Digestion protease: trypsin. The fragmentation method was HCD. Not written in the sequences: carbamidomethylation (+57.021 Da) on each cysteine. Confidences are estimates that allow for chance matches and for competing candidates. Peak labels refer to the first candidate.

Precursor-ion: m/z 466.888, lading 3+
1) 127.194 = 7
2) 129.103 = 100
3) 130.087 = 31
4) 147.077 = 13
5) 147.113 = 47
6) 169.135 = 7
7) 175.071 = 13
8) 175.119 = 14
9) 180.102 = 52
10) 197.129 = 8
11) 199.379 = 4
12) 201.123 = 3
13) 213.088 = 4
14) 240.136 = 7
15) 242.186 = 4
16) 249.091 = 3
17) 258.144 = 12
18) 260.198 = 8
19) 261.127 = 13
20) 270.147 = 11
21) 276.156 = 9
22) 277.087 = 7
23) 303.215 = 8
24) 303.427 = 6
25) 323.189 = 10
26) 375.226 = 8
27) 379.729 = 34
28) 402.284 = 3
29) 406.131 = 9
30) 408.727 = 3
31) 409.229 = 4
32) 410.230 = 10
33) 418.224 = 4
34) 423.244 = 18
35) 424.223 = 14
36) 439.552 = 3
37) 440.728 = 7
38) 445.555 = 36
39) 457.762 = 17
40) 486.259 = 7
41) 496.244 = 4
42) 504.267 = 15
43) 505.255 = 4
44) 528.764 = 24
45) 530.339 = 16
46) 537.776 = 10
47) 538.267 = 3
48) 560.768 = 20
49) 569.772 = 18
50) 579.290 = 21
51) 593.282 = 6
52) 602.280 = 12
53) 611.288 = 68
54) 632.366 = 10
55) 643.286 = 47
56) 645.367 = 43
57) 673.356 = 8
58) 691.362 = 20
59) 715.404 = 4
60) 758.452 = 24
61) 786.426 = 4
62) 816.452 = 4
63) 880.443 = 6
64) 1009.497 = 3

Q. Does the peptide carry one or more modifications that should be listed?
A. Yep: oxidation on M2 and oxidation on M6.

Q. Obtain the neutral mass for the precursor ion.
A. Neutral mass: 1397.642 Da; formula: (m/z − 1.00728) × 3.

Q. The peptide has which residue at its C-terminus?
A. Lysine, written K.

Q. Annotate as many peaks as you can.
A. [(129.103, "y1-H2O"), (611.288, "y10-CH4SO^2"), (147.113, "y1"), (643.286, "y10^2"), (445.555, "precursor-CH4SO^3"), (130.087, "y1-NH3"), (560.768, "y9-H2O^2"), (569.772, "y9^2"), (504.267, "y4"), (261.127, "b2"), (258.144, "y2-H2O"), (632.366, "y5"), (276.156, "y2"), (406.131, "internal M[Oxidation]EE"), (375.226, "y3"), (197.129, "b2-CH4SO"), (486.259, "y4-H2O"), (440.728, "y7^2"), (880.443, "y7"), (496.244, "y8-H2O^2"), (505.255, "y8^2"), (715.404, "y6-CH4SO"), (816.452, "y7-CH4SO"), (1009.497, "y8"), (408.727, "y7-CH4SO^2")]

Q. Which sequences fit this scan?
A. IM[Oxidation]EETM[Oxidation]KEVEK
How sure: firm, 99%
Other possibilities: none in contention

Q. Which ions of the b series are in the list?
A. b2.

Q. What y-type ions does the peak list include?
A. y1, y2, y3, y4, y5, y7, y8, y9 and y10.

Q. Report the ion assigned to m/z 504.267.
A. The signal at m/z 504.267 is annotated y4: the last 4 residues (EVEK), charge 1+.

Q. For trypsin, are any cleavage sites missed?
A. 1; cleavage was missed after K7.